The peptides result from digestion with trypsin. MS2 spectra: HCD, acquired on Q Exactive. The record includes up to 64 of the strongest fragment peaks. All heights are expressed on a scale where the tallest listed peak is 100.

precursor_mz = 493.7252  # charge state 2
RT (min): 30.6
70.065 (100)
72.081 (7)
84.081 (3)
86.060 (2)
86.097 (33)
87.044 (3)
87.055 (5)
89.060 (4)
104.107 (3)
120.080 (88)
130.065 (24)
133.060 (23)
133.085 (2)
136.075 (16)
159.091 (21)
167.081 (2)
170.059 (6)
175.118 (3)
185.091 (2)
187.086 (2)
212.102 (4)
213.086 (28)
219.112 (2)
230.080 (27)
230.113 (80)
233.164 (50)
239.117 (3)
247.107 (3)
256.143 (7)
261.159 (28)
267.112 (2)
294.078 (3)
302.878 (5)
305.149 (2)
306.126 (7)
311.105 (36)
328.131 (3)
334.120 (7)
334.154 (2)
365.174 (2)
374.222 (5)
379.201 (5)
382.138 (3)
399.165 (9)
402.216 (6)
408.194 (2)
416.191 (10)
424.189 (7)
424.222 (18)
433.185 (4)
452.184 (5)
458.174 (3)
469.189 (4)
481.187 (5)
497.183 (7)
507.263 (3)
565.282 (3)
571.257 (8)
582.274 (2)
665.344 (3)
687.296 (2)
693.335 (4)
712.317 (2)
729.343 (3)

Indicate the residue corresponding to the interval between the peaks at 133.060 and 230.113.
Gap 97.053: proline (P), residue mass 97.053.

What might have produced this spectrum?
FLYM[+15.9949]WPN
Reliability: very strong

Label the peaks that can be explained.
imm(P) at 70.065; imm(F) at 120.080; y2 at 230.113; a2 at 233.164; YM[+15.9949] internal at 311.105; imm(L/I) at 86.097; y2-NH3 at 213.086; b2 at 261.159; y1 at 133.060; imm(W) at 159.091; b3 at 424.222; imm(Y) at 136.075; y3 at 416.191; y3-NH3 at 399.165; b4 at 571.257; M[+15.9949]W internal at 334.120; YM[+15.9949]W internal at 497.183; LYM[+15.9949] internal at 424.189; M[+15.9949]W-CO internal at 306.126; imm(N) at 87.055; b5-CH4SO at 693.335; y2-H2O at 212.102

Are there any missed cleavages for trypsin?
None were missed.

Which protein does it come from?
Methylcrotonoyl-CoA carboxylase beta chain, mitochondrial (Mccc2, Q3ULD5), residues 461 to 467.

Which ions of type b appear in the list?
b2, b3 and b4.